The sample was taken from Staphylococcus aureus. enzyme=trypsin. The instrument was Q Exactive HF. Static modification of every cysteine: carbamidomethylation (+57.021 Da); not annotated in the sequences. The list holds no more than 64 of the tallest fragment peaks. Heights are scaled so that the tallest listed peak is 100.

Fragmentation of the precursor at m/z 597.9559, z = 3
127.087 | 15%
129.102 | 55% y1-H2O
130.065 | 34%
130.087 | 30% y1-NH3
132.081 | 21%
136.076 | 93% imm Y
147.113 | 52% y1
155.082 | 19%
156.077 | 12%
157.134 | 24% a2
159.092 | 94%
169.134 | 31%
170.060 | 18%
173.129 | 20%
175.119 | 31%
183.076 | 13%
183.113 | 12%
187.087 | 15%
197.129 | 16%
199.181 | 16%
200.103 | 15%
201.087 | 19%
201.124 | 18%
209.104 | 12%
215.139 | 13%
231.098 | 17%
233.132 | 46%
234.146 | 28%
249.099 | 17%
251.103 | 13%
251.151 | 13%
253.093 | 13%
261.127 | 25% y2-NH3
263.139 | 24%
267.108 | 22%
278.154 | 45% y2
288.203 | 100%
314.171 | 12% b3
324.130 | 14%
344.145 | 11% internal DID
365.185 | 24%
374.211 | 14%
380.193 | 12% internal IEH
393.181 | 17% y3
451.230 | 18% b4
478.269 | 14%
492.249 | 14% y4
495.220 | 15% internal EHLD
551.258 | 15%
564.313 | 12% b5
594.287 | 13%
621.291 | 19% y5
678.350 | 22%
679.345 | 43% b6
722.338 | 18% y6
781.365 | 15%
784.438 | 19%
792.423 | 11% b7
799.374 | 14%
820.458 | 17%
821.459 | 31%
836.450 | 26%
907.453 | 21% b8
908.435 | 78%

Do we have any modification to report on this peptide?
No, nothing to report.

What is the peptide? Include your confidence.
AIEHLDIDYTEVDMK
Probability correct: 99%

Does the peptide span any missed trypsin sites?
None present.

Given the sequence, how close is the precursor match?
The error is +3.5 ppm relative to the theoretical m/z of 597.9538.